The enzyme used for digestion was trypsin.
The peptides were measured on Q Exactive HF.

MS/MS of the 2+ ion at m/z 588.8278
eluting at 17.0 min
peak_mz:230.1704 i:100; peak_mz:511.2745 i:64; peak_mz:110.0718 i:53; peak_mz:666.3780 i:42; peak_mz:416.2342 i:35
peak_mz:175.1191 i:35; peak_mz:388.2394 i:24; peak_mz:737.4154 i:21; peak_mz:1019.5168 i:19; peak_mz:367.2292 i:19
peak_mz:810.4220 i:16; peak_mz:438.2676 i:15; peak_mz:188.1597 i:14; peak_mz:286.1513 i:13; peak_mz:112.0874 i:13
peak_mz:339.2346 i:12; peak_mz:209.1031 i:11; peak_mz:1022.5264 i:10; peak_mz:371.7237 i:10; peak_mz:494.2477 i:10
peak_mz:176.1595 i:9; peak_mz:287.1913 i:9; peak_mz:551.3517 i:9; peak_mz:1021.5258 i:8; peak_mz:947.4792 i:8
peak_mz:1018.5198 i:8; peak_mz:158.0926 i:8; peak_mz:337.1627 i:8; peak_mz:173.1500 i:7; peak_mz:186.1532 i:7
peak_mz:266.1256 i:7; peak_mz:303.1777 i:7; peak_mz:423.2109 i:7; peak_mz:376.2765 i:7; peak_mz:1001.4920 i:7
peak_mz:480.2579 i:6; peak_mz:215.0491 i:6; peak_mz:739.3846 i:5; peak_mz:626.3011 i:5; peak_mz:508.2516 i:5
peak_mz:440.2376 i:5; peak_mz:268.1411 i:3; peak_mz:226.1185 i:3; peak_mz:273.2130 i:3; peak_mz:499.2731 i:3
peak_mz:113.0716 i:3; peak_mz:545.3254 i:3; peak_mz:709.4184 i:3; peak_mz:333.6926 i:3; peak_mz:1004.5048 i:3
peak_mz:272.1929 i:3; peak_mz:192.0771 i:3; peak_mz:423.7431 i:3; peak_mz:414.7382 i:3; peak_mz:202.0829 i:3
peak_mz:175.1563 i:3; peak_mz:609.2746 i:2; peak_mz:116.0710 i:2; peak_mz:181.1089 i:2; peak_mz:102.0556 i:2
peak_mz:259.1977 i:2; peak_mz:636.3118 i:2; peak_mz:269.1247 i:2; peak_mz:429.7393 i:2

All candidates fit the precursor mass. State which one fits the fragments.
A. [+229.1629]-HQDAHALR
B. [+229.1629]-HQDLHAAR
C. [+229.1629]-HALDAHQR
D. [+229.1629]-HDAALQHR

[+229.1629]-HALDAHQR, candidate C.

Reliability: 0.99
Fragment assignments: imm(H) 110.0718; imm(R-NH3) 112.0874; y1-NH3 158.0926; y1 175.1191; int AH-CO 181.1089; int AH 209.1031; cleaved tag 230.1704; int HQ 266.1256; y2-NH3 286.1513; y2 303.1777; b4++ 333.6926; int AHQ 337.1627; a1 339.2346; b1 367.2292; y3-NH3 423.2109; b2 438.2676; y3 440.2376; y4-NH3 494.2477; y4 511.2745; b3 551.3517; y5-NH3 609.2746; y5 626.3011; b4 666.3780; a5 709.4184; b5 737.4154; y6 739.3846; y7 810.4220